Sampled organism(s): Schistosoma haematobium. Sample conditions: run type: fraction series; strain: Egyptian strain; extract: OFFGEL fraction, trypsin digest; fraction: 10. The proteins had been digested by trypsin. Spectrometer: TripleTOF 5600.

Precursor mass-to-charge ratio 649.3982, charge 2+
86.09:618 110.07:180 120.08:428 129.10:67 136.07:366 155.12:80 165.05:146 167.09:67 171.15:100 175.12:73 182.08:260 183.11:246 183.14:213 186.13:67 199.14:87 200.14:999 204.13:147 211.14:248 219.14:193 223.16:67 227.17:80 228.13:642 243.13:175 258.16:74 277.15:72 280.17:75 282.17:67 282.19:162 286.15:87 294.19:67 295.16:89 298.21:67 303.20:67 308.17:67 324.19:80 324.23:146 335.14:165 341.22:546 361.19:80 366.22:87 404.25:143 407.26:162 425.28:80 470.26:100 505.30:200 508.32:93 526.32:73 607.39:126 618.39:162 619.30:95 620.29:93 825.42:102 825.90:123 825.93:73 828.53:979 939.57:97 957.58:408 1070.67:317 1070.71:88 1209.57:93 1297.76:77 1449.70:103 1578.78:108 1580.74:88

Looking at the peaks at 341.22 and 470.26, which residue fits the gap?
The observed gap, 129.04, agrees with the residue mass of glutamate (E), 129.04.

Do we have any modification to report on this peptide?
Modifications to report: none.

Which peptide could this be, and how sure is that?
NLLEPLLTTVGK [confident, 99%]

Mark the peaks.
828.53 is y8, 228.13 is b2, 341.22 is b3, 957.58 is y9, 1070.67 is y10, 505.30 is y5, 618.39 is y6, 204.13 is y2, 324.23 is int PLL, 404.25 is y4, 470.26 is b4, 939.57 is y9-H2O, 324.19 is b3-NH3, 425.28 is int PLLT, 526.32 is int PLLTT, 186.13 is y2-H2O, 303.20 is y3

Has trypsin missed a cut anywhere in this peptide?
Zero.

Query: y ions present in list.
y2, y3, y4, y5, y6, y8, y9 and y10.